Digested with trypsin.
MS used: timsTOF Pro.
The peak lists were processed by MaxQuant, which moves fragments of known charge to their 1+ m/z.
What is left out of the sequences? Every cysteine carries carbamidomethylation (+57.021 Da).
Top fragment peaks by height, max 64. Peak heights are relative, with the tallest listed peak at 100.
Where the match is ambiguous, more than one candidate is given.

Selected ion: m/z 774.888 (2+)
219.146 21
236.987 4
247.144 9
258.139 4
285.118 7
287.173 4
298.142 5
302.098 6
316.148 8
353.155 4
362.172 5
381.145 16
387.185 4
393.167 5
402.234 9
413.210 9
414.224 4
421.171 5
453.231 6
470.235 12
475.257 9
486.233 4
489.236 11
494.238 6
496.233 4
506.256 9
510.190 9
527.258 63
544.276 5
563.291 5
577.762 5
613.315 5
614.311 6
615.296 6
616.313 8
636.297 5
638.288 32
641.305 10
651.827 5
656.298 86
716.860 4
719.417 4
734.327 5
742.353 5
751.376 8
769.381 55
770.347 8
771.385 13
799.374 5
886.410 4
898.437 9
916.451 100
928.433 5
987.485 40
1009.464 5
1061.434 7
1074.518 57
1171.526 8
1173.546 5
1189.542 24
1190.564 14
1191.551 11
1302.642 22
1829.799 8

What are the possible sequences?
* FVLDSAFLEGGHEK (0.99)

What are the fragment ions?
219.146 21 a2
236.987 4 n/a
247.144 9 b2
258.139 4 n/a
285.118 7 n/a
287.173 4 n/a
298.142 5 n/a
302.098 6 n/a
316.148 8 int. LDS
353.155 4 n/a
362.172 5 n/a
381.145 16 n/a
387.185 4 int. LDSA
393.167 5 n/a
402.234 9 n/a
413.210 9 y3
414.224 4 n/a
421.171 5 int. DSAF
453.231 6 n/a
470.235 12 y4
475.257 9 b4
486.233 4 n/a
489.236 11 n/a
494.238 6 n/a
496.233 4 n/a
506.256 9 n/a
510.190 9 n/a
527.258 63 y5
544.276 5 b5-H2O
563.291 5 n/a
577.762 5 n/a
613.315 5 n/a
614.311 6 n/a
615.296 6 n/a
616.313 8 n/a
636.297 5 n/a
638.288 32 y6-H2O
641.305 10 n/a
651.827 5 y12^2
656.298 86 y6
716.860 4 n/a
719.417 4 n/a
734.327 5 n/a
742.353 5 n/a
751.376 8 y7-H2O
769.381 55 y7
770.347 8 n/a
771.385 13 n/a
799.374 5 n/a
886.410 4 n/a
898.437 9 y8-H2O
916.451 100 y8
928.433 5 n/a
987.485 40 y9
1009.464 5 n/a
1061.434 7 n/a
1074.518 57 y10
1171.526 8 y11-H2O
1173.546 5 n/a
1189.542 24 y11
1190.564 14 n/a
1191.551 11 n/a
1302.642 22 y12
1829.799 8 n/a

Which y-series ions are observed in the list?
y3, y4, y5, y6, y7, y8, y9, y10, y11 and y12.

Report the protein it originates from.
Prolyl-tRNA synthetase associated domain-containing protein 1 (Prorsd1, Q9D820), residues 120 to 133.

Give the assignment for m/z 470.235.
m/z 470.235 corresponds to y4, i.e. the last 4 residues (GHEK), charge 1+.